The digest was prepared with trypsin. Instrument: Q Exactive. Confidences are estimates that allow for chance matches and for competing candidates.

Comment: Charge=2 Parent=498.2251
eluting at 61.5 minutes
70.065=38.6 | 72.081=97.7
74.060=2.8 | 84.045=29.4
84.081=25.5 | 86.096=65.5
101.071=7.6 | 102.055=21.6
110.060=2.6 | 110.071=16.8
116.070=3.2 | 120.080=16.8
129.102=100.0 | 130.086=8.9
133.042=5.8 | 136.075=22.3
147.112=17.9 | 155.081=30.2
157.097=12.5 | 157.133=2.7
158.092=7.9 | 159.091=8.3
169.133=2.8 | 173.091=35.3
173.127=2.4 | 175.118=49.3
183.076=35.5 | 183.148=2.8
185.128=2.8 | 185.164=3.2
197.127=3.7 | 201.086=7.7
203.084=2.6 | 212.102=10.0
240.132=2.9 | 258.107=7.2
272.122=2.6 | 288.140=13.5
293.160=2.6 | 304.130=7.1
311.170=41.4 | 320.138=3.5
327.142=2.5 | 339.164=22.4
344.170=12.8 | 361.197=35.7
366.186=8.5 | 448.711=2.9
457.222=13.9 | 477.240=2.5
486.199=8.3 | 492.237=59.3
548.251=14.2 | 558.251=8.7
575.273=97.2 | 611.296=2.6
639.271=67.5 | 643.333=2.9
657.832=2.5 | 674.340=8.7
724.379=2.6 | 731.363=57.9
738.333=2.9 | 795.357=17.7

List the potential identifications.
* EAGVM[Oxidation]MWR (99%)

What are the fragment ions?
int. GV-28: 129.10
imm(V): 72.08
y4-64: 575.27
y4: 639.27
y3: 492.24
y6-64: 731.36
y1: 175.12
y2: 361.20
b2-18: 183.08
a2: 173.09
imm(E-18): 84.05
b4-18: 339.16
a1: 102.06
y6: 795.36
y4-64^2: 288.14
y2-17: 344.17
int. GV: 157.10
y5-64: 674.34
imm(W): 159.09
b5-18: 486.20
y1-17: 158.09
b2: 201.09
b3: 258.11
int. GVM[Oxidation]: 304.13
y4^2: 320.14
y5: 738.33

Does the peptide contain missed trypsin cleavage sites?
No.